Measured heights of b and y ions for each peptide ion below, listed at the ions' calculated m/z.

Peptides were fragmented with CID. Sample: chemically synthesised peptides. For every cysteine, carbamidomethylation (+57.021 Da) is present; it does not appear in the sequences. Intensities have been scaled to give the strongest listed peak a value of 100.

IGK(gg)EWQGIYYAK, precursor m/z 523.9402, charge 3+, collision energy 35
714.382(100)(y6) 728.373(56)(b5) 428.719(45)(b6++) 544.277(38)(y4) 364.690(14)(b5++) 513.772(12)(b8++) 514.764(12)(y8++) 700.354(12)(y10++) 657.361(10)(y5) 413.251(9)(b3)
421.724(9)(y7++) 542.293(9)(b4) 381.213(6)(y3) 457.230(6)(b7++) 712.354(6)(b11++) 842.441(5)(y7) 856.431(3)(b6) 913.453(3)(b7) 171.113(2)(b2) 218.150(2)(y2)
329.184(2)(y5++) 357.695(2)(y6++) 595.304(2)(b9++) 272.642(1)(y4++) 579.285(1)(y9++)

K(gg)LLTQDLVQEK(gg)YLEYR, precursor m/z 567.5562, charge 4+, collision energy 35
671.344(100)(y9++) 513.303(57)(b8++) 467.225(52)(y3) 621.809(43)(y8++) 762.923(43)(b11++) 785.399(37)(y11++) 463.769(35)(b7++) 508.951(34)(b11+++) 580.309(34)(y4) 844.454(33)(b12++)
727.886(32)(y10++) 601.000(26)(b13+++) 641.854(22)(b10++) 743.372(21)(y5) 557.780(19)(y7++) 407.227(18)(b6++) 485.593(17)(y10+++) 338.182(16)(y2) 523.935(16)(y11+++) 813.446(15)(b6)
469.313(14)(b3) 372.190(12)(y5++) 447.898(12)(y9+++) 290.658(11)(y4++) 349.713(11)(b5++) 493.259(9)(y6++) 637.999(9)(y14+++) 698.420(9)(b5) 926.531(9)(b7) 356.229(8)(b2)
600.304(8)(y13+++) 644.014(8)(b14+++) 849.428(8)(y12++) 414.875(7)(y8+++) 577.332(5)(b9++) 675.693(4)(y15+++) 900.996(4)(b13++) 285.684(3)(b4++) 1025.599(3)(b8) 235.160(2)(b3++)
899.952(2)(y13++) 234.116(1)(y3++) 329.175(1)(y6+++)

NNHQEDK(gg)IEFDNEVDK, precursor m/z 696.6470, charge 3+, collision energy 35
866.389(100)(y7) 995.432(97)(y8) 611.776(54)(b9++) 547.255(49)(b8++) 685.310(47)(b10++) 738.280(34)(b6) 719.321(31)(y6) 490.251(30)(y4) 930.424(29)(y14++) 604.294(26)(y5)
675.830(19)(y10++) 1108.516(19)(y9) 623.253(18)(b5) 742.824(11)(b11++) 733.344(10)(y11++) 980.418(10)(b7) 864.366(9)(b13++) 262.140(8)(y2) 494.211(8)(b4) 361.208(7)(y3)
554.761(6)(y9++) 913.901(6)(b14++) 971.414(6)(b15++) 1093.502(6)(b8) 366.152(5)(b3) 433.698(5)(y7++) 861.894(5)(y13++) 498.219(3)(y8++) 799.845(3)(b12++) 229.093(2)(b2)
312.130(2)(b5++) 797.865(2)(y12++) 987.445(2)(y15++) 360.164(1)(y6++) 1222.545(1)(b9)

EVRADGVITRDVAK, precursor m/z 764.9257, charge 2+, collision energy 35
700.404(100)(y13++) 958.568(31)(y9) 571.283(26)(b5) 691.873(24)(b13++) 606.820(17)(b11++) 656.354(3)(b12++) 385.219(2)(b3) 549.307(2)(b10++) 840.457(2)(b8) 941.505(2)(b9)
1144.632(2)(y11) 432.245(1)(y4) 572.820(1)(y11++) 727.373(1)(b7) 1073.595(1)(y10)

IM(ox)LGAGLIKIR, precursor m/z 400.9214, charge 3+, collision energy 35
470.819(100)(y9++) 544.336(43)(y10++) 414.277(18)(y8++) 261.127(8)(b2) 416.298(4)(y3) 374.211(3)(b3) 529.382(3)(y4) 288.203(2)(y2) 385.766(2)(y7++) 175.119(1)(y1)
265.195(1)(y4++) 350.247(1)(y6++) 559.291(1)(b6) 672.375(1)(b7)

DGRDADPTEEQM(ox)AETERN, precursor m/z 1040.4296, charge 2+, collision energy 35
630.248(100)(b6) 1450.611(68)(y12) 982.916(56)(y17++) 515.221(20)(b5) 974.403(17)(b17++) 444.184(5)(b4) 957.391(5)(b9) 1086.433(4)(b10) 1432.564(4)(b13) 1636.676(4)(y14)
329.157(3)(b3) 519.252(3)(y4) 994.426(3)(y8) 1123.468(3)(y9) 1561.607(3)(b14) 954.405(1)(y16++)

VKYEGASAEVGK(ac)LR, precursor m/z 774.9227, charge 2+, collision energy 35
1029.569(100)(y10) 1321.675(99)(y12) 901.510(71)(y8) 1158.611(50)(y11) 515.330(41)(y4) 743.441(39)(y6) 814.478(34)(y7) 614.398(32)(y5) 725.388(28)(y13++) 972.547(24)(y9)
1034.515(24)(b10) 648.335(19)(b6) 935.447(17)(b9) 806.404(15)(b8) 735.367(14)(b7) 520.277(13)(b4) 391.234(11)(b3) 661.341(10)(y12++) 577.298(9)(b5) 1374.726(8)(b13)
1261.642(7)(b12) 228.171(5)(b2) 458.309(5)(y3) 288.203(4)(y2) 1091.537(4)(b11) 631.325(3)(b12++) 403.706(2)(b8++) 546.272(1)(b11++) 687.867(1)(b13++)

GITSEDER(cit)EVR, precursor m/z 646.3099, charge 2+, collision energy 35
561.257(100)(y9++) 804.385(43)(y6) 1020.459(32)(y8) 1117.501(31)(b10) 403.230(25)(y3) 933.427(20)(y7) 274.187(16)(y2) 560.315(15)(y4) 1121.507(15)(y9) 488.235(13)(b5)
889.390(12)(b8) 272.160(11)(b3) 689.358(11)(y5) 1018.432(11)(b9) 603.262(8)(b6) 732.305(7)(b7) 510.733(4)(y8++) 359.193(2)(b4) 617.799(1)(y10++)

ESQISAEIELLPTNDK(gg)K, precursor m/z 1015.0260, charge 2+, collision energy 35
816.421(100)(y6) 929.505(29)(y7) 1213.631(17)(b11) 1100.547(16)(b10) 1171.632(16)(y9) 1042.589(11)(y8) 1284.716(10)(y10) 987.463(9)(b9) 389.251(8)(y2) 1413.758(7)(y11)
1571.828(7)(y13) 858.420(6)(b8) 745.336(4)(b7) 1484.796(4)(y12) 950.505(3)(y16++) 618.321(2)(y4) 642.862(2)(y10++) 786.417(2)(y13++) 842.959(2)(y14++) 906.989(2)(y15++)
941.973(2)(b16++) 504.278(1)(y3) 616.294(1)(b6) 719.368(1)(y5) 1640.801(1)(b15)

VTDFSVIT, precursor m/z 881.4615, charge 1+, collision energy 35
762.403(100)(b7) 649.319(66)(b6) 550.251(11)(b5) 316.150(3)(b3) 463.219(3)(b4) 332.218(2)(y3) 566.318(2)(y5) 419.250(1)(y4) 681.345(1)(y6)

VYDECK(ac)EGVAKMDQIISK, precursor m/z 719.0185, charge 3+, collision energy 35
946.958(100)(y16++) 889.445(15)(y15++) 1028.490(14)(y17++) 824.923(11)(y14++) 744.908(4)(y13++) 517.289(3)(y9++) 659.855(3)(y12++) 263.139(2)(b2) 378.166(2)(b3) 595.334(2)(y11++)
667.239(2)(b5) 703.398(2)(y6) 834.439(2)(y7) 1033.571(2)(y9) 481.771(1)(y8++) 566.823(1)(y10++) 588.372(1)(y5) 661.308(1)(b11++) 1004.971(1)(b17++) 1122.477(1)(b9)
1193.514(1)(b10)